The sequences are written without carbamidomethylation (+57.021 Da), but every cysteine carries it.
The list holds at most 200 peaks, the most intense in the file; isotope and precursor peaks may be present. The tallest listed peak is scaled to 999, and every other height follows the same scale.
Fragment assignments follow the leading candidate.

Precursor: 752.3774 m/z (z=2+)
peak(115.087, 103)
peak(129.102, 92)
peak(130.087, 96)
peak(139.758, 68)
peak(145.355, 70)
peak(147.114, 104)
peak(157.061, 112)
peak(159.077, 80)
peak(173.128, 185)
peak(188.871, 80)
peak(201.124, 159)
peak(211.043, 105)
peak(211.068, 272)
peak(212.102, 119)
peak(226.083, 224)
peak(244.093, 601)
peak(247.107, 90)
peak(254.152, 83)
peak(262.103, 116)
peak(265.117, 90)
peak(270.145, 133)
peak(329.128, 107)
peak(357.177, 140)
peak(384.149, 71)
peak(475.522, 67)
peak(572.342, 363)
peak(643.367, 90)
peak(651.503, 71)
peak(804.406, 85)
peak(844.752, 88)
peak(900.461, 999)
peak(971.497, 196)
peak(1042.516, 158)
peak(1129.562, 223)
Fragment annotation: 129.102 is y1-H2O, 130.087 is y1-NH3, 147.114 is y1, 157.061 is b2-H2O, 159.077 is int(SA), 173.128 is int(SL-CO), 201.124 is int(SL), 212.102 is int(PN), 244.093 is b3-H2O, 262.103 is b3, 329.128 is int(APC), 357.177 is b4-H2O, 572.342 is y5, 643.367 is y6, 900.461 is y8, 971.497 is y9, 1042.516 is y10, 1129.562 is y11
Peptide candidates:
* SSSLSAAPCAPNTLK - 99%
Molecular formula: C62H106N18O23S
Calculated monoisotopic mass: 1502.7399 Da
Precursor mass error: +0.2 ppm
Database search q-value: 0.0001
Source protein: Serine protein kinase (prkA, Q0K3C7)
Protein positions: 344-358
Species: Cupriavidus necator
Measured neutral mass: 1502.740 Da
Residues whose order the peaks leave open: P8-C9, P11-L14

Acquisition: The specimen is from Cupriavidus necator H16. The digesting enzyme was trypsin. These spectra were measured on Q Exactive HF. Processing: isotope clusters collapsed and converted to charge 1; other peaks left as measured.